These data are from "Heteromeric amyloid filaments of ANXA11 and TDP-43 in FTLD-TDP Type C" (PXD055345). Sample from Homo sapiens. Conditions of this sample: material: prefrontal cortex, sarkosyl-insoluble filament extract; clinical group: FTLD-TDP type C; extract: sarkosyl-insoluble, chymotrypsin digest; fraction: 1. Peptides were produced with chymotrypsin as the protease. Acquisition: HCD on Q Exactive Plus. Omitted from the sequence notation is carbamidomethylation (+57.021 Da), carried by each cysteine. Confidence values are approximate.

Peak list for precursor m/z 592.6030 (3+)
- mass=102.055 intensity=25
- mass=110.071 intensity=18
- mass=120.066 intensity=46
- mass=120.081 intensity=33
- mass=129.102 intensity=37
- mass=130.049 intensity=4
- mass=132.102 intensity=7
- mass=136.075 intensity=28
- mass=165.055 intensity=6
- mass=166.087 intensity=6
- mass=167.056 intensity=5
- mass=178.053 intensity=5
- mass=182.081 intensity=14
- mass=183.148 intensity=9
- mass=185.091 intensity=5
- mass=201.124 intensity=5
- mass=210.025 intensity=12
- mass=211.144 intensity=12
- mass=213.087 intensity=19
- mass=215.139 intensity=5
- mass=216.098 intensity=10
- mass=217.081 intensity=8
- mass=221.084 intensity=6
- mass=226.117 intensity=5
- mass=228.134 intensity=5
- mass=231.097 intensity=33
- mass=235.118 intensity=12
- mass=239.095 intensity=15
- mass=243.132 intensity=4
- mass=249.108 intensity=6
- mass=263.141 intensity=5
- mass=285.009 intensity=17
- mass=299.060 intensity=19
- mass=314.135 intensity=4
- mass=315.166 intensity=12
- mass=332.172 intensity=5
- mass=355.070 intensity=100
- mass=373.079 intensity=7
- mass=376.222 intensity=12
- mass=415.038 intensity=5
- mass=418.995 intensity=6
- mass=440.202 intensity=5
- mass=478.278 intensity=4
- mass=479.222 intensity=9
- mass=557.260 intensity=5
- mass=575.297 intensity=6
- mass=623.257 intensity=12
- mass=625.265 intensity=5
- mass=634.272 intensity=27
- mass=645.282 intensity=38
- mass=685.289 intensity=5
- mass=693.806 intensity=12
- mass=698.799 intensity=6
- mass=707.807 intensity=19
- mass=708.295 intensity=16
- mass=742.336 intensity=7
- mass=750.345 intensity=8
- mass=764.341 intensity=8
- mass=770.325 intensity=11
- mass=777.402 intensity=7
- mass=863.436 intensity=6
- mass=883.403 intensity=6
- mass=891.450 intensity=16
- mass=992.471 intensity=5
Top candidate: ATDKNDPHLCDFIET (99%)
Precursor mass error: +2.2 ppm
Bonds covered: 8 of 14
Protein: Ferritin heavy chain (FTH1, P02794)
Organism: Homo sapiens
Cleavage: one end was not made by the enzyme
Explained peaks:
102.055  y1-H2O
110.071  imm H
120.066  y1
120.081  imm F
231.097  y2-H2O
249.108  y2
440.202  b8 2+
557.260  y9-H2O 2+
623.257  int. PHLCD
625.265  b11-H2O 2+
634.272  b11 2+
645.282  b6
698.799  b12-H2O 2+
707.807  b12 2+
742.336  b7
764.341  b13 2+
770.325  int. PHLCDF
992.471  b9